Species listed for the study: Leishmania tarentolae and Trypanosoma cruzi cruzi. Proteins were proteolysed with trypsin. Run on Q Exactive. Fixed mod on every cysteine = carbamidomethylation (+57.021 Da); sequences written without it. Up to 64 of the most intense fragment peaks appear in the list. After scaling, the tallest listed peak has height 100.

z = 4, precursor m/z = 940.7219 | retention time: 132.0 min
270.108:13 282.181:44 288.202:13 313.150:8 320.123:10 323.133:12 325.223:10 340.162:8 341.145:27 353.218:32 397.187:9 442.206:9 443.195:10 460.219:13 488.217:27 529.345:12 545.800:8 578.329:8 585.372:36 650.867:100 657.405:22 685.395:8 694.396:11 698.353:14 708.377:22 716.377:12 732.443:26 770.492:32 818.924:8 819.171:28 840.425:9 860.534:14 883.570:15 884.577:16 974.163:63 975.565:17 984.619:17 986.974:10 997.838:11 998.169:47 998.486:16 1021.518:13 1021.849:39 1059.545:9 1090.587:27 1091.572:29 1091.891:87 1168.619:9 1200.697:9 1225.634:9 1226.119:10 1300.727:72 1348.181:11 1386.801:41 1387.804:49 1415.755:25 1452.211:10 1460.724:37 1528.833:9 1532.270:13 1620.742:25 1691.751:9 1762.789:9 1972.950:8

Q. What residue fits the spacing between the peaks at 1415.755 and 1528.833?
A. Observed 113.078, residue mass 113.084, matched to leucine or isoleucine (L/I).

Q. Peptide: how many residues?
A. A total of 34 residues.

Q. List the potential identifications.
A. FDGPAPIAAPQNMNSTKTNEFIDPIDDKFPLSIR
Confidence: confident
Other contenders: none in contention

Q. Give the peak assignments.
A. [(270.108, "int(DGP)"), (282.181, "int(API)"), (288.202, "y2"), (320.123, "b3"), (340.162, "int(PQN)"), (341.145, "int(DGPA)"), (353.218, "int(APIA)"), (460.219, "a5"), (488.217, "b5"), (545.800, "y9^2"), (578.329, "int(PIAAPQ)"), (585.372, "y5"), (650.867, "y11^2"), (698.353, "b7"), (708.377, "y12^2"), (732.443, "y6"), (840.425, "b9"), (860.534, "y7"), (974.163, "y25^3"), (975.565, "y8"), (997.838, "y26^3"), (1021.518, "y27^3"), (1021.849, "y27^3+i"), (1090.587, "y9"), (1091.572, "y29^3"), (1168.619, "y20^2"), (1225.634, "y21^2"), (1300.727, "y11"), (1348.181, "y23^2"), (1415.755, "y12"), (1452.211, "y25-17^2"), (1460.724, "y25^2"), (1528.833, "y13")]

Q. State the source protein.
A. LysM domain-containing protein (C4B63_188g53, A0A2V2UPC4, Trypanosoma cruzi), residues 23 to 56; number of other genes with the same peptide: 2.